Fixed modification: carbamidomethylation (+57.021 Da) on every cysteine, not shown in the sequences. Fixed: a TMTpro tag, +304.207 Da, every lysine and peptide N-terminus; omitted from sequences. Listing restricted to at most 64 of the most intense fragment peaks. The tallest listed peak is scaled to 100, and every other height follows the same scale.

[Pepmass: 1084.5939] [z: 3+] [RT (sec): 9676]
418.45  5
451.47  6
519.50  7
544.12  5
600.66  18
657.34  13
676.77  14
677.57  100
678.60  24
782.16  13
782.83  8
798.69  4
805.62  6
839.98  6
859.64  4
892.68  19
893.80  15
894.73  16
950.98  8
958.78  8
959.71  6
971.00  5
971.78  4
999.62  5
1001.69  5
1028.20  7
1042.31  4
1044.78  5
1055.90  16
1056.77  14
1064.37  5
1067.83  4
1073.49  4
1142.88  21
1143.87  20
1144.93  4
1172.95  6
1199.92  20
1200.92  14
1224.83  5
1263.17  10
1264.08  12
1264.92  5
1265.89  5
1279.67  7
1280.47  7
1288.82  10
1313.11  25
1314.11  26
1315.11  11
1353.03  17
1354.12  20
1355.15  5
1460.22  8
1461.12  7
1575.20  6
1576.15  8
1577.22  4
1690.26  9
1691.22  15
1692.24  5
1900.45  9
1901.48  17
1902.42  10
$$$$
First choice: ITPENVQIIFDDPLPISYSQPEK - secure
Elemental formula: C137[13C]14H237N29[15N]4O45
Calculated mass: 3250.7622 Da
Explained intensity: 58%
Bonds covered: 15 of 22
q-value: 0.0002
From protein: Ankyrin repeat domain-containing protein 17 (ANKRD17, O75179)
Observed mass: 3250.760 Da
Order taken from the database: P3-N5, Q7-I8, P13-L14, P15-I16, S17-Y18, P21-E22
Peak labels: y1 (451.47) | y3 (677.57) | y4 (805.62) | y5 (892.68) | y7 (1142.88) | y9 (1353.03) | y11^2+ (782.16) | y14^2+ (971.00) | b1 (418.45) | b2 (519.50) | b5 (859.64) | b6 (958.78) | b8 (1199.92) | b8^2+ (600.66) | b9 (1313.11) | b9^2+ (657.34) | b10 (1460.22) | b11 (1575.20) | b12 (1690.26) | b14 (1900.45) | b14^2+ (950.98) | b20-18^2+ (1279.67) | y6 or b16^2+ (1055.90) | y3 isotope (678.60) | b6 isotope (959.71) | b8 isotope (1200.92) | b9 isotope (1314.11) | b10 isotope (1461.12)

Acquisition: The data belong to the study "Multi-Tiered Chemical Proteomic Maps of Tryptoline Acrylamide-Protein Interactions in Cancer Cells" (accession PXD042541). The material is from Homo sapiens. Experimental condition: strain: Ramos; material: cells. The protease used was trypsin. MS/MS fragmentation: CID. Fragment masses are of low resolution, good to about 0.5 m/z.